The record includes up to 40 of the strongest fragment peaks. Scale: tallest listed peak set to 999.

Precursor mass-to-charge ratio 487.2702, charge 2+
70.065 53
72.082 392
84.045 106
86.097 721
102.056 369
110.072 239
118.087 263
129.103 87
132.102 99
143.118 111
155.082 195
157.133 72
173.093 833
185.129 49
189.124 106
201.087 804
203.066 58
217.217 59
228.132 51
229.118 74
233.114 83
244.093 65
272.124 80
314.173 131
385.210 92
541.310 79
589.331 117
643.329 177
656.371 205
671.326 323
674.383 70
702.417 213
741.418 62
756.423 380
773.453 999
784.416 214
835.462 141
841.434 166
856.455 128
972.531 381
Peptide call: AEALRISDV, 0.99
Modifications: none
Chemical formula: C41H72N12O15
Matched intensity: 67%
Bonds covered: 6 of 8
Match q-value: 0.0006
Species: Homo sapiens
Order taken from the database: A1-E2, I6-S7
Peak assignments: V immonium (72.082), E-H2O immonium (84.045), L/I immonium (86.097), E immonium (102.056), y1 (118.087), int. AL-CO (157.133), a2 (173.093), int. AL (185.129), b2 (201.087), int. SD (203.066), y2 (233.114), b3 (272.124), int. EAL (314.173), b4 (385.210), b5 (541.310), y5 (589.331), y6 (702.417), y7-NH3 (756.423), y7 (773.453), b8 (856.455)

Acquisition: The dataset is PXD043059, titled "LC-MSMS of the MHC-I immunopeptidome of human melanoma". Origin (species): Homo sapiens. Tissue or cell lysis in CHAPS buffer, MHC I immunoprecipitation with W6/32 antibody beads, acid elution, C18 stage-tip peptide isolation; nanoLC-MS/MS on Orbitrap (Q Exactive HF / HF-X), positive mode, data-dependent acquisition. The sample: extract: MHC class I immunoprecipitated peptides. No protease digestion was performed before the peptides were measured.